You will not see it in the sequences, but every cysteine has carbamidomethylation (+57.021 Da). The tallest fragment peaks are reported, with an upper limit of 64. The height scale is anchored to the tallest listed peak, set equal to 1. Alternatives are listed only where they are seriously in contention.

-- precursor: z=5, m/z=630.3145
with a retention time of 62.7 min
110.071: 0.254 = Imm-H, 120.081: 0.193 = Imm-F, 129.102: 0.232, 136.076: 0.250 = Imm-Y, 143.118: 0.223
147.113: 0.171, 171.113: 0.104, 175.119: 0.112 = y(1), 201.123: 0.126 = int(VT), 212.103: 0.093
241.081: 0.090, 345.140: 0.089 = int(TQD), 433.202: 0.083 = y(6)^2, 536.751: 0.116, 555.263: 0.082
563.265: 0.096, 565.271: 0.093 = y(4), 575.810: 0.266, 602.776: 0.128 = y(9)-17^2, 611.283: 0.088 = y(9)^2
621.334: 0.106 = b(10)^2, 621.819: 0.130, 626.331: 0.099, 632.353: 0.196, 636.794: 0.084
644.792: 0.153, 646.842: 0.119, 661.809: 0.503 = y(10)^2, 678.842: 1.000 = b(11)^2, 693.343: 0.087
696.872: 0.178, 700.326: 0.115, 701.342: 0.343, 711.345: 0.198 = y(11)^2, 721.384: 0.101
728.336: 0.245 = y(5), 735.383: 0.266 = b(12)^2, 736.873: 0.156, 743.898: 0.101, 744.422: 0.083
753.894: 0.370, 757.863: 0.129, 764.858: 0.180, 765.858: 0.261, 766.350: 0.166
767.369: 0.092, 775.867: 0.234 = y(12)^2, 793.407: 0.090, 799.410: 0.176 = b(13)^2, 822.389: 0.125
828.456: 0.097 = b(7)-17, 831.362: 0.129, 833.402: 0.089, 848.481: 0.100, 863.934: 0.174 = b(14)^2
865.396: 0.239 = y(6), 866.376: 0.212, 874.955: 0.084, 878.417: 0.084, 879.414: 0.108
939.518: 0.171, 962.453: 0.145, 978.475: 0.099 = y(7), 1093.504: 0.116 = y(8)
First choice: LRTM[Oxidation]LITHMQDLQEVTQDLHYENFR 55%; else LRTMLITHM[Oxidation]QDLQEVTQDLHYENFR 45%

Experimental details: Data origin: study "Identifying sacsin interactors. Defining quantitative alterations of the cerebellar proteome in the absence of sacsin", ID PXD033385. Species listed for the study: Homo sapiens and Mus musculus. Sample details: strain: C57BL/6; material: cerebellum; genotype: Sacs knockout; extract: whole tissue lysate (8 M urea); method: Orbitrap Exploris 480. Cleaved with trypsin. The method of fragmentation was HCD.